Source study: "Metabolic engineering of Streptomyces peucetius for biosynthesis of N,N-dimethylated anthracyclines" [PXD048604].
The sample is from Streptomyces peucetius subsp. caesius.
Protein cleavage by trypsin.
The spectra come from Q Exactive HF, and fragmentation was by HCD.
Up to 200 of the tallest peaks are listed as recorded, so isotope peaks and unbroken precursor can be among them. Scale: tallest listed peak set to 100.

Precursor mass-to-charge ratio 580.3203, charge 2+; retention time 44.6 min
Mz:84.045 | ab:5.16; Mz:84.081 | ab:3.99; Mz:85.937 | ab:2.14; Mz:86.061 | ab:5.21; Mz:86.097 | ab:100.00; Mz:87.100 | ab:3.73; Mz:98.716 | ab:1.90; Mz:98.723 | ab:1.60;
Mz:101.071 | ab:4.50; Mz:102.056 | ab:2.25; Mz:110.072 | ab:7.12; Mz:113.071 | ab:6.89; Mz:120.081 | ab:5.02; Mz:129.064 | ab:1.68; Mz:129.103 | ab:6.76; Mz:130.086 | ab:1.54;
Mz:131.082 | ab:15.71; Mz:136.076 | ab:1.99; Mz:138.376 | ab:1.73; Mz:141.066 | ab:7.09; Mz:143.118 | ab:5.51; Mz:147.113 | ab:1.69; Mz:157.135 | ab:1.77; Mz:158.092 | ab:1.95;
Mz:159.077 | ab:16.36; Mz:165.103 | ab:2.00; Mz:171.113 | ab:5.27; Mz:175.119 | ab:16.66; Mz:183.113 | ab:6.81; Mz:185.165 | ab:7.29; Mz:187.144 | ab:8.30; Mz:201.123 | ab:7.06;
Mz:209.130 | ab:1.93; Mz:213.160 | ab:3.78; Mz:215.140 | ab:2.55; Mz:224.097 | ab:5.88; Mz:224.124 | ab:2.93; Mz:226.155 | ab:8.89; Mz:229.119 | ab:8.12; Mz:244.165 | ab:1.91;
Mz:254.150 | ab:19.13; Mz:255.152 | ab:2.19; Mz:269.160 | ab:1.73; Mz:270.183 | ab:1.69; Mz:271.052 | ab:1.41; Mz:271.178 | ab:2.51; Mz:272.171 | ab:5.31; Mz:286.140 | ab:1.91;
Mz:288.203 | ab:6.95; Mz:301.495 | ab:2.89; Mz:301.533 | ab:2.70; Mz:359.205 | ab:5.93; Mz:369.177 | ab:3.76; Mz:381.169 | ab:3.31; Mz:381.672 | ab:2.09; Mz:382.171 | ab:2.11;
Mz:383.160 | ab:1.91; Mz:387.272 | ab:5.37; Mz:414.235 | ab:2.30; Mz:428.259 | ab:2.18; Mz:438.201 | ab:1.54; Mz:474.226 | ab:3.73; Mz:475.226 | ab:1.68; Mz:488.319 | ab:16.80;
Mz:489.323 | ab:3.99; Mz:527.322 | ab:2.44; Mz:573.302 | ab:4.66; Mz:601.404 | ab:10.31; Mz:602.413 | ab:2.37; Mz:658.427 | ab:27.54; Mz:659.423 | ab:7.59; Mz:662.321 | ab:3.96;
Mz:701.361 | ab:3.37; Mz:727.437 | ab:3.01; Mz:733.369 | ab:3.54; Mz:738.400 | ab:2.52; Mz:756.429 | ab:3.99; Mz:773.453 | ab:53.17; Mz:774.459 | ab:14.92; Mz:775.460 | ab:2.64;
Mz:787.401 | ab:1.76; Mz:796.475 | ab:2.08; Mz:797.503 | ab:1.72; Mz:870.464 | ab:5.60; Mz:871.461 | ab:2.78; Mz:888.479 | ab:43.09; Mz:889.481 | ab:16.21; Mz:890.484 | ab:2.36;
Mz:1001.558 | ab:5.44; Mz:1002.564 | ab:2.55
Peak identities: y1 +R at 175.12, y2 +L at 288.20, y3 +V at 387.27, y4 +T at 488.32, y5 +L at 601.40, y6 +G at 658.43, y7 +N(deam) at 773.45, y8 +D at 888.48, y9 +L at 1001.56, b2 +GT at 159.08, y1-NH3 at 158.09, y2-NH3 at 271.18, y7-NH3 at 756.43, y8-H2O at 870.46, b2-H2O at 141.07, b3-H2O at 254.15, b4-H2O at 369.18, a2 at 131.08, a3 at 244.17, internal GL-CO at 143.12, internal GL at 171.11, internal TV-H2O at 183.11, internal VL-CO at 185.17, internal TL-CO at 187.14, internal TV at 201.12, internal VL at 213.16, internal TL at 215.14, internal LD at 229.12, internal N(deam)GL at 286.14, Imm-L/I at 86.10, Imm-L/I 13C at 87.10, b3-H2O 13C at 255.15, y4 13C at 489.32, y7 13C at 774.46, y7 13C2 at 775.46, y8-H2O 13C at 871.46, y8 13C at 889.48, y8 13C2 at 890.48, y9 13C at 1002.56
Best candidate: GTLDN(deam)GLTVLR 0.99
Modified residues: deamidation on N5
Elemental formula: C49H86N14O18
Theoretical neutral mass: 1158.6245 Da
Matched intensity: 74%
Backbone bonds with an ion: 9 of 10
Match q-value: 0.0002
Source protein: Insulinase family protein (OGH68_27900, A0ABY6IIH3)
Protein's organism: Streptomyces peucetius
Measured neutral mass: 1158.626 Da